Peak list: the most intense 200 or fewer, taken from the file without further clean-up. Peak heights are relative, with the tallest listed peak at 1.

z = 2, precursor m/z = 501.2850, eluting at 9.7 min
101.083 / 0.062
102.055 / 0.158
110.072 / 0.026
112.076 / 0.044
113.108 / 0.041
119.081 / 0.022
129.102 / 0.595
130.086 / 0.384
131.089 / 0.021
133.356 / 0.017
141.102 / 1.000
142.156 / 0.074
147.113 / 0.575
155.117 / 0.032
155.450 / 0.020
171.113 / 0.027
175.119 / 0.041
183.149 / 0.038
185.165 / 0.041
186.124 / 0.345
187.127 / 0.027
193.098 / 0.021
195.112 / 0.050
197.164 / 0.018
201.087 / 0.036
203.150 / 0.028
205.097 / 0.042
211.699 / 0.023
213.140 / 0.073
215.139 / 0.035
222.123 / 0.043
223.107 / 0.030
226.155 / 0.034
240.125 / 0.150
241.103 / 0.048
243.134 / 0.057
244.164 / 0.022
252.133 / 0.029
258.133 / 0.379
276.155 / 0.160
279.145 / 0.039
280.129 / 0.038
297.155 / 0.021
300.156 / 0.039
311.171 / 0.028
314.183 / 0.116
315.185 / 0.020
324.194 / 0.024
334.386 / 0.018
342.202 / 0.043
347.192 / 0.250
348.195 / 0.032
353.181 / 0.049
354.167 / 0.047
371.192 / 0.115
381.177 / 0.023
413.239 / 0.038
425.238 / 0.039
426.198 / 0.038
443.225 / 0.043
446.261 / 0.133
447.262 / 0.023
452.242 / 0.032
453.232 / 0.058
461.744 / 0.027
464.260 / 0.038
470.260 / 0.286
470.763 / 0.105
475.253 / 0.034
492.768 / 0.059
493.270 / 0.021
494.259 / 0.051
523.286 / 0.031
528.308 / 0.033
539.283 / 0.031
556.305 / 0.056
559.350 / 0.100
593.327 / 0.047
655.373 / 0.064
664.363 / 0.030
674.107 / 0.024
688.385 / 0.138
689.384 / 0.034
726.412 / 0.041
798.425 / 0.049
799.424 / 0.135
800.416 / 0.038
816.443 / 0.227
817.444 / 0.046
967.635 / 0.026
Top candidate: (+57.02)-KQEIVAEK
Certainty: medium
Lower-ranked matches: K(+57.02)QEIVAEK (very low)
Fragment ions for the leading candidate: 147.11 (y(1)), 276.16 (y(2)), 347.19 (y(3)), 446.26 (y(4)), 559.35 (y(5)), 688.39 (y(6)), 816.44 (y(7)), 186.12 (b(1)), 314.18 (b(2)), 443.23 (b(3)), 556.31 (b(4)), 655.37 (b(5)), 726.41 (b(6)), 129.10 (y(1)-H2O), 130.09 (y(1)-NH3), 798.43 (y(7)-H2O), 799.42 (y(7)-NH3), 297.16 (b(2)-NH3), 426.20 (b(3)-NH3), 539.28 (b(4)-NH3), 492.77 (p-NH3^2), 300.16 (VAE internal), 324.19 (EIV-H2O internal), 342.20 (EIV internal), 353.18 (QEI-H2O internal), 371.19 (QEI internal), 413.24 (EIVA internal), 470.26 (QEIV internal), 102.06 (immonium E), 131.09 (y(1)-NH3 13C), 187.13 (b(1) 13C), 315.19 (b(2) 13C), 348.20 (y(3) 13C), 447.26 (y(4) 13C), 493.27 (p-NH3^2 13C), 689.38 (y(6) 13C), 817.44 (y(7) 13C)

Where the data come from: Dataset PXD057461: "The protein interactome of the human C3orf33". This one is from Homo sapiens. Experimental condition: strain: U2OS; material: cells; genotype: stable expression of 3xFlag-tagged C3orf33; treatment: anti-Flag affinity purification; medium: DMEM high glucose with 10% FBS; extract: anti-Flag bead eluate (3xFlag peptide competition). The protein sample was treated with trypsin for digestion. The instrument was Q Exactive.